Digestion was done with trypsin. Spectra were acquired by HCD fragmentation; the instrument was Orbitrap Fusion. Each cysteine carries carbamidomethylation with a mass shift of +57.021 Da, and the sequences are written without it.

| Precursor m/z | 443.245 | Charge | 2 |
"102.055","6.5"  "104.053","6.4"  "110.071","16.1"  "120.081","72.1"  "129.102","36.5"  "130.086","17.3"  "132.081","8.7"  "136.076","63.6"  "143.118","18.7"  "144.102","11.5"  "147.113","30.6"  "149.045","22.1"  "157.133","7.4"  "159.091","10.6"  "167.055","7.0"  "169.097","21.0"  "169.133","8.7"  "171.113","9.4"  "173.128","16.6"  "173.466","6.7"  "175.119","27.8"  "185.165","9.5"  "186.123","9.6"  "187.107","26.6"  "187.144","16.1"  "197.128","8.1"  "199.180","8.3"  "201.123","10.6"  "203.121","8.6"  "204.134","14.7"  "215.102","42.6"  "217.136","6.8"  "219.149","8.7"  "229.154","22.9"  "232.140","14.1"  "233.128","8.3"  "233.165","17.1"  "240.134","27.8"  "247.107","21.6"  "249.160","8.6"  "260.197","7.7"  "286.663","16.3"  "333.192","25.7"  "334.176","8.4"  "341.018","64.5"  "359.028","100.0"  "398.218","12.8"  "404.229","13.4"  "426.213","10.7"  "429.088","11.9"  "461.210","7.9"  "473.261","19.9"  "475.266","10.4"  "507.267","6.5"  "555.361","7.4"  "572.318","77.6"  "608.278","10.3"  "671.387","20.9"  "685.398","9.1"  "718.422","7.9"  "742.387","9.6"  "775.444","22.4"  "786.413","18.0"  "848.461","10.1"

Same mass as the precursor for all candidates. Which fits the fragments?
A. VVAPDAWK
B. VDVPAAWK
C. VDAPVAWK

VDVPAAWK, option B. In terms of matched b and y ions, the counts are 4 for A, 9 for B and 6 for C.

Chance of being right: 99%
Ions assigned: y1 147.113 | y2 333.192 | y3 404.229 | y4 475.266 | y5 572.318 | y5 2+ 286.663 | y6 671.387 | y7 786.413 | b2 215.102 | y1-H2O 129.102 | y1-NH3 130.086 | a2 187.107 | int PAA 240.134 | int PAAW 426.213 | W immonium 159.091